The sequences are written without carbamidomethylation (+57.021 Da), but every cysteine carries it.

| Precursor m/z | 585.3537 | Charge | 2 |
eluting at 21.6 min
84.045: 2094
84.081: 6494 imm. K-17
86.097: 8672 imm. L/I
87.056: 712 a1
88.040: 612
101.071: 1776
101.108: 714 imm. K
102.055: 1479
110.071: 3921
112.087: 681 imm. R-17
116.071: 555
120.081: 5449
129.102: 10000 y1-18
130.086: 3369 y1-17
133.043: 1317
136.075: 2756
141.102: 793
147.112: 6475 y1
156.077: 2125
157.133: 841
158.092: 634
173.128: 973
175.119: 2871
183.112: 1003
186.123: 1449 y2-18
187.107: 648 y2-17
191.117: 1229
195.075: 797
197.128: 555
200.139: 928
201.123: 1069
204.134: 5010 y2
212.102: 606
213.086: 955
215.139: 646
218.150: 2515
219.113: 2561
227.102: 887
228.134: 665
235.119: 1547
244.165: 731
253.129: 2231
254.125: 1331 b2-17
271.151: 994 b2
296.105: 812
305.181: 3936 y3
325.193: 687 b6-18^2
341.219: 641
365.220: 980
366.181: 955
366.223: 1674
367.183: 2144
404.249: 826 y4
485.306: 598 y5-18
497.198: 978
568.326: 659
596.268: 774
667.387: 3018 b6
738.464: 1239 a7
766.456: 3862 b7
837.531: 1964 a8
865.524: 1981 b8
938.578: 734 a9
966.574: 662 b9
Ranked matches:
1. NRPLSVVVTGK - confident, 99%
Modifications: none; Chemical formula: C51H92N16O15; Theoretical neutral mass: 1168.6928 Da; Precursor mass error: +0.0 ppm; Matched intensity: 54%; Bond coverage: 6 of 10; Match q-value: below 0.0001; Residues whose order the peaks leave open: N1-R2, P3-V6

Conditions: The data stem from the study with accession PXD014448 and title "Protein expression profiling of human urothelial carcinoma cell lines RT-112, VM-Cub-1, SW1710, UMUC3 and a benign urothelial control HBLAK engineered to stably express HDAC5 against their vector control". The sample was prepared from Homo sapiens. Conditions of this sample: strain: UM-UC-3; material: cultured cells; genotype: empty vector control; health: urothelial carcinoma; medium: DMEM GlutaMAX with 10% fetal calf serum. Digest: trypsin. Spectra from Q Exactive, fragmentation method HCD.